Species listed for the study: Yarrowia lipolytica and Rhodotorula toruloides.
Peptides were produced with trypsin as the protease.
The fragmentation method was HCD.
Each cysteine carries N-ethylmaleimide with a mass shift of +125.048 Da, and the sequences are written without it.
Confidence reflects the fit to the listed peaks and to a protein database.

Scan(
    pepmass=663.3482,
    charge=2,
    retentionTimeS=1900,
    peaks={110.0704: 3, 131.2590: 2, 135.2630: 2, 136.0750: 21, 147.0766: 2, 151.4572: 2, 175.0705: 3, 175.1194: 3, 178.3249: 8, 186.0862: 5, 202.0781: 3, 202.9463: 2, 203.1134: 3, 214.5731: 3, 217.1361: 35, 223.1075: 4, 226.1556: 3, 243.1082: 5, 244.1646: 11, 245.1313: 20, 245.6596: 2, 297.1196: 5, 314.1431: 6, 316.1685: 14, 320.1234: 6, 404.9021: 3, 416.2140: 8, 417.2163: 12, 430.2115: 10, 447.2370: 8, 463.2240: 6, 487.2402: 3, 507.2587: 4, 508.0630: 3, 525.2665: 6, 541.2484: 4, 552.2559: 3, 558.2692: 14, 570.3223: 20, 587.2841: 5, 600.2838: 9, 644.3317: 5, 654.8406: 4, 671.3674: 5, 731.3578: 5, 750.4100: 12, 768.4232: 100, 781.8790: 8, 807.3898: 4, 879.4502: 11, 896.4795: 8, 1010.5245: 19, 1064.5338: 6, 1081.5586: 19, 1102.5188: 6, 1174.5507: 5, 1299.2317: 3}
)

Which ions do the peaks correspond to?
  244.1646 y2+
  570.3223 y6+
  671.3674 y7+
  768.4232 y8+
  896.4795 y9+
  1010.5245 y10+
  1081.5586 y11+
  245.1313 b2+
  316.1685 b3+
  430.2115 b4+
  558.2692 b5+
  226.1556 y2-H2O+
  750.4100 y8-H2O+
  879.4502 y9-NH3+
  541.2484 b5-NH3+
  217.1361 a2+
  186.0862 internal-AN
  243.1082 internal-NQ
  314.1431 internal-ANQ
  525.2665 internal-PTPAGT

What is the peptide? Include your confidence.
MLANQPTPAGTPK
Match probability: 99%

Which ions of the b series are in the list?
b2, b3, b4 and b5.